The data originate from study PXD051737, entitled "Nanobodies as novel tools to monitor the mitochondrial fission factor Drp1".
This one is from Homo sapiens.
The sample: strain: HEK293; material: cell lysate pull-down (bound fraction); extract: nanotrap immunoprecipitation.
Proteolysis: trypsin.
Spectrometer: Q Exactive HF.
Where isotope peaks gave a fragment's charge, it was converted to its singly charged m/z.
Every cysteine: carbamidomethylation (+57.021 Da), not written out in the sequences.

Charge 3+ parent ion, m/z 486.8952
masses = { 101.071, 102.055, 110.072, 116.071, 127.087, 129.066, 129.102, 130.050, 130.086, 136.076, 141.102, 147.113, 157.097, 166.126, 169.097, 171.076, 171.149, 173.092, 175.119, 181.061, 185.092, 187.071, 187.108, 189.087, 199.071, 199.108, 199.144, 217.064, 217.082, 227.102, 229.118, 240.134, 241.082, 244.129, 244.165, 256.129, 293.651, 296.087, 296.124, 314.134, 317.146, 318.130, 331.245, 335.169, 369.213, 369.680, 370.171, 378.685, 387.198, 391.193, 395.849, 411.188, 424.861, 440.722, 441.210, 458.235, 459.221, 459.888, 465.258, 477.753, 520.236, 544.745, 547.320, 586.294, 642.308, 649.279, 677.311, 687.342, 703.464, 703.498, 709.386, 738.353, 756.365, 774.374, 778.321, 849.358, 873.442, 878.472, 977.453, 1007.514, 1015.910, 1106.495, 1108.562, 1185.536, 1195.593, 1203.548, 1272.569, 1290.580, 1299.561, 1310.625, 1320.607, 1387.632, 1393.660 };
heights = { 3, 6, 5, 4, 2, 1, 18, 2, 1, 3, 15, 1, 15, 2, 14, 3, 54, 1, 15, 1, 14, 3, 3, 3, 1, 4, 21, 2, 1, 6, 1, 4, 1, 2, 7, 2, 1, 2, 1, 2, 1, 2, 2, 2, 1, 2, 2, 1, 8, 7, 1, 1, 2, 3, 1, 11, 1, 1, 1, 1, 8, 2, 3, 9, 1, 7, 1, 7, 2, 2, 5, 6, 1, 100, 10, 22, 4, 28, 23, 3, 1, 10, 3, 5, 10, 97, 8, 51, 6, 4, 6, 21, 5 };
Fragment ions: 102.055 (E immonium) | 141.102 (a2) | 157.097 (internal PS-28) | 169.097 (b2) | 175.119 (y1) | 185.092 (internal PS) | 189.087 (internal ES-28) | 199.071 (internal ES-18) | 199.108 (internal PE-28) | 217.082 (internal ES) | 227.102 (internal PE) | 256.129 (b3) | 296.124 (internal SPE-18) | 314.134 (internal SPE) | 335.169 (b4-18) | 391.193 (y3) | 411.188 (internal PSPE) | 520.236 (y4) | 544.745 (y9-18^2) | 649.279 (y5) | 778.321 (y6) | 849.358 (y7) | 977.453 (y8) | 1106.495 (y9) | 1185.536 (y10-18) | 1203.548 (y10) | 1272.569 (y11-18) | 1290.580 (y11) | 1387.632 (y12)
Plausible peptides:
- APSPEKAEEESER 99%
Modified residues: none
Elemental formula: C59H95N17O26
Error: +0.2 ppm
Intensity explained: 49%
Backbone bonds with an ion: 11 of 12
Source protein: Asparagine synthetase [glutamine-hydrolyzing] (ASNS, P08243)
Taxon: Homo sapiens
Order not shown by the fragments: S11-E12